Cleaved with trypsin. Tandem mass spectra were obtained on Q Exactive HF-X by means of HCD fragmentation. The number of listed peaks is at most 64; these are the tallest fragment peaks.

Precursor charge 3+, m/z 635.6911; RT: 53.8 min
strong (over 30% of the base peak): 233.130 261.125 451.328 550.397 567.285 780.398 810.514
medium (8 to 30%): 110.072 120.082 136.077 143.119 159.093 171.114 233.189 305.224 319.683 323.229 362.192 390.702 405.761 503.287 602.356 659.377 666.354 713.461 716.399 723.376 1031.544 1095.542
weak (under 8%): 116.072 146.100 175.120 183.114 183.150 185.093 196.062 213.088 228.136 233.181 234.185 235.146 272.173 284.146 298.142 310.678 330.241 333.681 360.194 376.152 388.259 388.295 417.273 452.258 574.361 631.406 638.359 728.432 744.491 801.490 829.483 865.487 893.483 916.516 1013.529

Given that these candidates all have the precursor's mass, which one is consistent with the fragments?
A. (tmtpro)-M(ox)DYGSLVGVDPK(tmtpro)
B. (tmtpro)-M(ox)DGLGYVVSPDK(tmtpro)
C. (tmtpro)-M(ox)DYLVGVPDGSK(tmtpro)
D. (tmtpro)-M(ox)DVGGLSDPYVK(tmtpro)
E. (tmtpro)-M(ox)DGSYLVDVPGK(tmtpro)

(tmtpro)-M(ox)DVGGLSDPYVK(tmtpro) (D). Number of matched b and y ions: 3 for A, 3 for B, 3 for C, 12 for D and 3 for E.

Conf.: near certain
Peak identities: 451.328 [y1]; 550.397 [y2]; 713.461 [y3]; 810.514 [y4]; 405.761 [y4++]; 452.258 [b1]; 567.285 [b2]; 666.354 [b3]; 723.376 [b4]; 780.398 [b5]; 893.483 [b6]; 1095.542 [b8]; 503.287 [b2-CH4SO]; 602.356 [b3-CH4SO]; 659.377 [b4-CH4SO]; 716.399 [b5-CH4SO]; 829.483 [b6-CH4SO]; 916.516 [b7-CH4SO]; 1031.544 [b8-CH4SO]; 638.359 [a3]; 865.487 [a6]; 143.119 [int(GL-CO)]; 171.114 [int(GL)]; 185.093 [int(DP-CO)]; 213.088 [int(DP)]; 228.136 [int(GGL)]; 233.130 [int(PY-CO)]; 261.125 [int(PY)]; 360.194 [int(PYV)]; 376.152 [int(DPY)]; 136.077 [imm(Y)]